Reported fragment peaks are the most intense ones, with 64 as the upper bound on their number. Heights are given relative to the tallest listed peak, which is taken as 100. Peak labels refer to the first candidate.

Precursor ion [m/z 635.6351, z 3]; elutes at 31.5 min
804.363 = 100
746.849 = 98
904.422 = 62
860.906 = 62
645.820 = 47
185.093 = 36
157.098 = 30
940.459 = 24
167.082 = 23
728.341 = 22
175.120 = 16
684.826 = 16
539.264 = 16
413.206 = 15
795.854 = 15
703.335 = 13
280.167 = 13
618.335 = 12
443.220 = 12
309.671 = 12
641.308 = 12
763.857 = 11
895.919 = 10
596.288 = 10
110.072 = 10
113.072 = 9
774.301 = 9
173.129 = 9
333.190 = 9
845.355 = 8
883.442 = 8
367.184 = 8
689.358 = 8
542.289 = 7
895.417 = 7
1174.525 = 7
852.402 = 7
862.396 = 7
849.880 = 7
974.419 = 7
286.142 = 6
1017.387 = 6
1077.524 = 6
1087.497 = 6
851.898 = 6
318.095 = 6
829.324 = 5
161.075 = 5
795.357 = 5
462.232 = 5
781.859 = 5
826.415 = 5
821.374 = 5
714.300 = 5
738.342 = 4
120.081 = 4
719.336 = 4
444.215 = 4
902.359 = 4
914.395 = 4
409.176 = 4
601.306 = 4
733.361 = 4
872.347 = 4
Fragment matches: 175.12 -> y1 +R, 333.19 -> y3 +SA, 462.23 -> y4 +E, 618.34 -> y5 +R, 309.67 -> y5^2, 733.36 -> y6 +D, 367.18 -> y6^2, 596.29 -> y10^2, 645.82 -> y11^2 +V, 703.34 -> y12^2 +D, 746.85 -> y13^2 +S, 804.36 -> y14^2 +D, 860.91 -> y15^2 +L, 904.42 -> y16^2 +S, 185.09 -> b2 +PS, 413.21 -> b4 +LD, 601.31 -> y5-17, 974.42 -> y8-17, 1087.50 -> y9-17, 738.34 -> y13-17^2, 795.36 -> y14-18^2, 795.85 -> y14-17^2, 851.90 -> y15-18^2, 895.42 -> y16-18^2, 167.08 -> b2-18, 280.17 -> b3-18, 821.37 -> b15-18^2, 157.10 -> a2, 318.10 -> internal DSD, 852.40 -> y15-18^2 13C, 895.92 -> y16-18^2 13C
Top hit: PSLDSDVSLEEDRESAR
Match probability: 0.99
Alternative assignments: -
Modifications: none
Precursor mass error: +4.0 ppm
Organism: Homo sapiens
Order taken from the database: S8-E11, S15-A16

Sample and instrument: Origin (species): Homo sapiens. Proteins were cut into peptides with trypsin. MS/MS fragmentation: HCD.